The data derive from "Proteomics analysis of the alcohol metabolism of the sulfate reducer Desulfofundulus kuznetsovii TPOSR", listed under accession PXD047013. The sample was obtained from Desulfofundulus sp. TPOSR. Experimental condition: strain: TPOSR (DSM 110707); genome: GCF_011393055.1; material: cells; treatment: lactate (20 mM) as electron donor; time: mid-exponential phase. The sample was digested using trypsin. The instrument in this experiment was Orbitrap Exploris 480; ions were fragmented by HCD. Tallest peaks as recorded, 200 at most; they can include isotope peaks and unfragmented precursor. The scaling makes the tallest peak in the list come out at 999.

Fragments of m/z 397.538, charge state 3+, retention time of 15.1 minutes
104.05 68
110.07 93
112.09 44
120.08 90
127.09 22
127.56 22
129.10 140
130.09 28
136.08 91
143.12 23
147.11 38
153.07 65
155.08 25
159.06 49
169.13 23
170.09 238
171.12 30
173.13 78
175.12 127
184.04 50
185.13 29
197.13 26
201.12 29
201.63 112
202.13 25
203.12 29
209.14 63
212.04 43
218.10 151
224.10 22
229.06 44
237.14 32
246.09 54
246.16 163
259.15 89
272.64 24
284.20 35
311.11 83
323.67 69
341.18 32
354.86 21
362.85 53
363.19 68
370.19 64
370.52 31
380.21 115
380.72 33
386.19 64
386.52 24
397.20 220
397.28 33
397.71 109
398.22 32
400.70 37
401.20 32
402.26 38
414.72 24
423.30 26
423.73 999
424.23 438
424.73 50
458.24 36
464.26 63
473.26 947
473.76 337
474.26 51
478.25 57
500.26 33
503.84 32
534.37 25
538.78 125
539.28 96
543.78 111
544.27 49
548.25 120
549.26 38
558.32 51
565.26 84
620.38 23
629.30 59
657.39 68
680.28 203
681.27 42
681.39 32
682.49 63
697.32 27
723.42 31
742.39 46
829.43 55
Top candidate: NMVSLEDRAR
Assignment confidence: almost certain
Modified residues: none | Elemental formula: C47H83N17O17S | Share of listed intensity explained: 58% | Backbone bonds with an ion: 9 of 9 | Residues the ladder does not order: none
Peak assignments:
175.12	y1
246.16	y2
402.26	y3
201.63	y3^2+
259.15	y4^2+
323.67	y5^2+
380.21	y6^2+
423.73	y7^2+
473.26	y8^2+
538.78	y9^2+
246.09	b2
500.26	y4-NH3
629.30	y5-NH3
742.39	y6-NH3
829.43	y7-NH3
414.72	y7-H2O^2+
464.26	y8-H2O^2+
229.06	b2-NH3
218.10	a2
173.13	internal-SL-CO
201.12	internal-SL
104.05	immonium M
112.09	immonium R-NH3
202.13	y3^2+ isotope
380.72	y6^2+ isotope
424.23	y7^2+ isotope
424.73	y7^2+ 2nd isotope
473.76	y8^2+ isotope
474.26	y8^2+ 2nd isotope
539.28	y9^2+ isotope